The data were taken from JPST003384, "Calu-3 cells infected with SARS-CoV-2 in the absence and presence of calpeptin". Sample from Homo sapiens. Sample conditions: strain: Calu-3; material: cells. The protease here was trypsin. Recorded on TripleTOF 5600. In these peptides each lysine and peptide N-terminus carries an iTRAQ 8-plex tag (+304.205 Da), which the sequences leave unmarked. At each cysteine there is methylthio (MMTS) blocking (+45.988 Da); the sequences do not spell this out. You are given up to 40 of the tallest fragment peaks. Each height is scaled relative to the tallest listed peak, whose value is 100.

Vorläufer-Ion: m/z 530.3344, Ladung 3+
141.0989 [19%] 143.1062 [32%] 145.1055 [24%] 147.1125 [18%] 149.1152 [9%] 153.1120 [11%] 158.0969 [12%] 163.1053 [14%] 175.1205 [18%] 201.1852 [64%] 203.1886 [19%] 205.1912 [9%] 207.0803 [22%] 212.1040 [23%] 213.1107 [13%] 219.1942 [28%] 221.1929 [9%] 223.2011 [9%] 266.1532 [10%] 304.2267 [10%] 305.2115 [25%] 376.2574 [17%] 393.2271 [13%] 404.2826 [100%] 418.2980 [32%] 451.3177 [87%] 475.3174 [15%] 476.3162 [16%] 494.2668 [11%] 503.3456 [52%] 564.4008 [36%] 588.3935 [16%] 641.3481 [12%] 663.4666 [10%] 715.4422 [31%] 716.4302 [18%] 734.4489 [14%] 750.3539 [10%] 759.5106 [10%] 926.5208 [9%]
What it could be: {"VVPDPNVIK": "99%"}
PTMs: only the fixed ones | Monoisotopic mass: 1587.9810 Da
Annotation:
141.0989 [19%][unknown] 143.1062 [32%][unknown] 145.1055 [24%][unknown] 147.1125 [18%][unknown] 149.1152 [9%][unknown] 153.1120 [11%][unknown] 158.0969 [12%][unknown] 163.1053 [14%][unknown] 175.1205 [18%][unknown] 201.1852 [64%][unknown] 203.1886 [19%][unknown] 205.1912 [9%][unknown] 207.0803 [22%][unknown] 212.1040 [23%][unknown] 213.1107 [13%][unknown] 219.1942 [28%][unknown] 221.1929 [9%][unknown] 223.2011 [9%][unknown] 266.1532 [10%][unknown] 304.2267 [10%][unknown] 305.2115 [25%][whole tag] 376.2574 [17%][unknown] 393.2271 [13%][unknown] 404.2826 [100%][b1] 418.2980 [32%][unknown] 451.3177 [87%][y1] 475.3174 [15%][unknown] 476.3162 [16%][unknown] 494.2668 [11%][unknown] 503.3456 [52%][b2] 564.4008 [36%][y2] 588.3935 [16%][unknown] 641.3481 [12%][unknown] 663.4666 [10%][y3] 715.4422 [31%][b4] 716.4302 [18%][unknown] 734.4489 [14%][unknown] 750.3539 [10%][unknown] 759.5106 [10%][unknown] 926.5208 [9%][b6]